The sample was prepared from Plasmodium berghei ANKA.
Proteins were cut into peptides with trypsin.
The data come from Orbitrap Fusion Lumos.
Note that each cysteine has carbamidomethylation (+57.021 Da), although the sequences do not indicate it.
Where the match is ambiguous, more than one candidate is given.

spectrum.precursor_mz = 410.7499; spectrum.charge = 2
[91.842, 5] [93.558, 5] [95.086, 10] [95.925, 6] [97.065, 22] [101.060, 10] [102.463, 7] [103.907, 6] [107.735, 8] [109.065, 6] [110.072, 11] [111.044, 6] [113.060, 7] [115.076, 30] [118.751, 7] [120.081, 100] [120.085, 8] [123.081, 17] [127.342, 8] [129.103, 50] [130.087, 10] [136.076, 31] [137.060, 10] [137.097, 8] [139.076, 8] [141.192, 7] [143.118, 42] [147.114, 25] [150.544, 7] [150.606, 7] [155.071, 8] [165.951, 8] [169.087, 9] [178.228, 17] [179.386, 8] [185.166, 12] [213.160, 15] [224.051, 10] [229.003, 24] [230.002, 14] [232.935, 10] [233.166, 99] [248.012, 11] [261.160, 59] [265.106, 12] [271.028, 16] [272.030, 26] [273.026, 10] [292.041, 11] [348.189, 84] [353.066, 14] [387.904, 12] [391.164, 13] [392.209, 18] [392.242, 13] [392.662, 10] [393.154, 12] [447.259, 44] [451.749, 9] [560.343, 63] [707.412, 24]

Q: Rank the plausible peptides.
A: LFLVSNK (very strong, 99%)

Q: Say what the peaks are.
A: 120.08 (immonium F); 233.17 (a2); 348.19 (y3); 560.34 (b5); 261.16 (b2); 129.10 (y1-H2O); 447.26 (y4); 147.11 (y1); 707.41 (y6); 213.16 (int(LV)); 185.17 (int(LV-CO)); 130.09 (y1-NH3)

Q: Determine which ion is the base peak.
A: Ion: immonium F. m/z: 120.081. Corresponds to the immonium ion of phenylalanine.

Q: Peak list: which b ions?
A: b2 and b5.

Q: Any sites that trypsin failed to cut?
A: The peptide contains none.